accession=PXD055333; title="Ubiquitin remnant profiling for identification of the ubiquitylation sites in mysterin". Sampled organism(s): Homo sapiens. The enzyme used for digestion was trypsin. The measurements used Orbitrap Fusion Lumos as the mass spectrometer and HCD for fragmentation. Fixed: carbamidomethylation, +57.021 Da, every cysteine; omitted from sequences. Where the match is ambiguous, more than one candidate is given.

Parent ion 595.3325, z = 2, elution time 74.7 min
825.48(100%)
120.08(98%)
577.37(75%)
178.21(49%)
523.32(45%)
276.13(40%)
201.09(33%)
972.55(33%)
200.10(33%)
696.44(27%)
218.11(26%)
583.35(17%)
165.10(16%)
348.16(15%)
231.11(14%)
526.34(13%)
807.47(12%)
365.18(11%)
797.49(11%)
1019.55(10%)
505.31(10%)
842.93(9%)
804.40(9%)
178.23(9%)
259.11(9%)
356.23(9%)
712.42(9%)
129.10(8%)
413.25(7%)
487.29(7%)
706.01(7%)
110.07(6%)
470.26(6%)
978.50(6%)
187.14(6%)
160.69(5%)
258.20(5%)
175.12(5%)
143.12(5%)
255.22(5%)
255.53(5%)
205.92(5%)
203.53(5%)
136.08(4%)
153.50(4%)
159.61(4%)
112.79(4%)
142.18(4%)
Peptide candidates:
#1 K(+114.04)LGLGLEFQA (confidence 99%)
Calculated mass: 1188.6503 Da
Precursor error: +0.1 ppm
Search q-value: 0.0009
Protein match: Non-selective voltage-gated ion channel VDAC1 (VDAC1, P21796)
Residues: 274-283
Protein's organism: Homo sapiens
Neutral mass: 1188.650 Da
Cleavage: one end was not made by the enzyme
Stretches of unproven order: K1-L2, Q9-A10
Labelled peaks: y2 = 218.11, y3 = 365.18, b2 = 356.23, b3 = 413.25, b4 = 526.34, b5 = 583.35, b6 = 696.44, b7 = 825.48, b8 = 972.55, y2-H2O = 200.10, y2-NH3 = 201.09, y3-NH3 = 348.16, b7-H2O = 807.47, a7 = 797.49, FQ internal = 276.13, imm. F = 120.08